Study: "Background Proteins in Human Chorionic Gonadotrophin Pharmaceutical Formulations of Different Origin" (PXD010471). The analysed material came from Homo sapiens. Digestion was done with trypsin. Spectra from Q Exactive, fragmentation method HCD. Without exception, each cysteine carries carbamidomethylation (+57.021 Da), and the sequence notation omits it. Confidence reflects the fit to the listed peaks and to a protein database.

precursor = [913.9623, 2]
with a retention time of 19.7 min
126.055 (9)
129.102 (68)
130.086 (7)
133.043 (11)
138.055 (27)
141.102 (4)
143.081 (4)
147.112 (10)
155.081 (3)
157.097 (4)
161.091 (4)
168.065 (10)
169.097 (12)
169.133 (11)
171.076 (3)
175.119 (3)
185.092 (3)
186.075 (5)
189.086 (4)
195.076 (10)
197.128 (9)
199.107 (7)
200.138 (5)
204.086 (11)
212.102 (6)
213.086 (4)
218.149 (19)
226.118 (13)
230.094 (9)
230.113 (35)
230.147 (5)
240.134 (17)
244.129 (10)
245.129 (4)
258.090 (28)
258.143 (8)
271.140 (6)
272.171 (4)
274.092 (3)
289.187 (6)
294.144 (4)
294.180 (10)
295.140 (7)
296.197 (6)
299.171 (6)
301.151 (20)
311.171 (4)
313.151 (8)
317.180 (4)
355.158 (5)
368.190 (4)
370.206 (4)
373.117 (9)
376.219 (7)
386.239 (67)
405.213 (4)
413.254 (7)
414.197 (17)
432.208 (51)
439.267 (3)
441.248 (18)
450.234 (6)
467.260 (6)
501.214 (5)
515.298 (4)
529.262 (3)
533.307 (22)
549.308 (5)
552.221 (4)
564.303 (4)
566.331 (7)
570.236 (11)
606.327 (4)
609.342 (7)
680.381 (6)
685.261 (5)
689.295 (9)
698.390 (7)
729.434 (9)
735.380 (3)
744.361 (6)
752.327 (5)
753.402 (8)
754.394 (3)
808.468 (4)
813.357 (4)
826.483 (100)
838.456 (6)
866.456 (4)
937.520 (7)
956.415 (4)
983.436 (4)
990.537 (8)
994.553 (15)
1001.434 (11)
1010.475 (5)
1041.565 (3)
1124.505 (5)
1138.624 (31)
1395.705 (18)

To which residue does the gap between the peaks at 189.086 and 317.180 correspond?
The interval measures 128.094 and matches lysine (K), residue mass 128.095.

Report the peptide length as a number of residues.
17 amino acid residues.

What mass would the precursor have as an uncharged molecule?
A neutral mass of 1825.910 Da follows from (m/z − 1.00728) × 2.

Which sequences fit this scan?
STKDPCPSQPPVFPAAK (0.99)

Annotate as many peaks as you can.
129.102 = y1-18, 130.086 = y1-17, 133.043 = immonium C(cam), 147.112 = y1, 161.091 = a2, 171.076 = b2-18, 189.086 = b2, 200.138 = y2-18, 218.149 = y2, 240.134 = int PAA, 289.187 = y3, 294.180 = int PPV, 295.140 = int PSQ-18, 299.171 = b3-18, 313.151 = int PSQ, 317.180 = b3, 373.117 = int DPC, 386.239 = y4, 414.197 = b4-18, 432.208 = b4, 441.248 = int PPVF, 501.214 = int KDPC, 529.262 = b5, 533.307 = y5, 570.236 = int PCPSQ, 606.327 = int PSQPPV, 609.342 = int PPVFPA, 689.295 = b6, 729.434 = y7, 826.483 = y8, 937.520 = y9-17, 1001.434 = b9, 1041.565 = y10, 1138.624 = y11, 1395.705 = y13

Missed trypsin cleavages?
1 left uncut: after K3.

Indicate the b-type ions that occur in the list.
b2, b3, b4, b5, b6 and b9.

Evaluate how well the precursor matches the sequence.
The error is +3.7 ppm, given a calculated m/z of 913.9589.